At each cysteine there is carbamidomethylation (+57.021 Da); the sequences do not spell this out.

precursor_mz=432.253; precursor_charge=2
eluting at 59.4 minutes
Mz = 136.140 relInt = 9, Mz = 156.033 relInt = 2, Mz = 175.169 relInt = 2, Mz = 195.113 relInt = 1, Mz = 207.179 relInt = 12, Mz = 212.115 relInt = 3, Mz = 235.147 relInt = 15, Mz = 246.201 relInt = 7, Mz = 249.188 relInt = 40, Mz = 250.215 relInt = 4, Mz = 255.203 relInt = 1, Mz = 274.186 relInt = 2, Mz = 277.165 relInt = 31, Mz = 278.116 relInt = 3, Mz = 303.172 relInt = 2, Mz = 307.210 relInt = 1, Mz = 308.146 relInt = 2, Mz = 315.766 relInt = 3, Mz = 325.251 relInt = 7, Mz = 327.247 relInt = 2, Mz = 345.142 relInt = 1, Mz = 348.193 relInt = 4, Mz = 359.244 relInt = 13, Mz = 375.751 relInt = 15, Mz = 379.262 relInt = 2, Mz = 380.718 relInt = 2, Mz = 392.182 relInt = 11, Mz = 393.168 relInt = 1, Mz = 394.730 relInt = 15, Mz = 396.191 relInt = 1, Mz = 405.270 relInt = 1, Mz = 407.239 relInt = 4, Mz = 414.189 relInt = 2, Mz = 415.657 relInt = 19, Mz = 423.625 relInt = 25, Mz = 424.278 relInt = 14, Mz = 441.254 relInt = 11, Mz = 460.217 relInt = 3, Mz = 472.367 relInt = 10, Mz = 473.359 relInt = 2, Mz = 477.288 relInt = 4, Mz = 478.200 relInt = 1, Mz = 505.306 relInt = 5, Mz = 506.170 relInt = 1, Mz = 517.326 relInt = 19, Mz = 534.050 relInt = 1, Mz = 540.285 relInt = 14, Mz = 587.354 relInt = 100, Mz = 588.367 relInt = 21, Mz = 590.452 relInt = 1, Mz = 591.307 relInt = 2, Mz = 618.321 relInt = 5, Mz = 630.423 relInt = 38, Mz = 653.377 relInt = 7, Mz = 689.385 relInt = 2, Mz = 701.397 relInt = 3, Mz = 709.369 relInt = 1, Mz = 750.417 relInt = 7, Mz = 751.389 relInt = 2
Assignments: 277.165 -> b2, 359.244 -> y3, 392.182 -> b3, 587.354 -> y5, 588.367 -> y5 M+1, 689.385 -> b6, 750.417 -> y6
Assignment: LYDILAR - 98%
Calculated monoisotopic mass: 862.4913 Da; Explained intensity: 34%; Cleavages seen: 5 of 6; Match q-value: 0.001; From protein: Beta-galactosidase (GLB1, P16278); Location: 293-299; Taxon: Homo sapiens; Measured neutral mass: 862.491 Da; Termini: one end was not made by the enzyme

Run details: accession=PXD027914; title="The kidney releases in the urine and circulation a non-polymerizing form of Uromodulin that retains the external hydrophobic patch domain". The sample material stems from Homo sapiens. Recorded for this sample: method: Orbitrap Fusion Lumos, trypsin digest, CID. Protease for the digest: trypsin. The experiment used CID for fragmentation.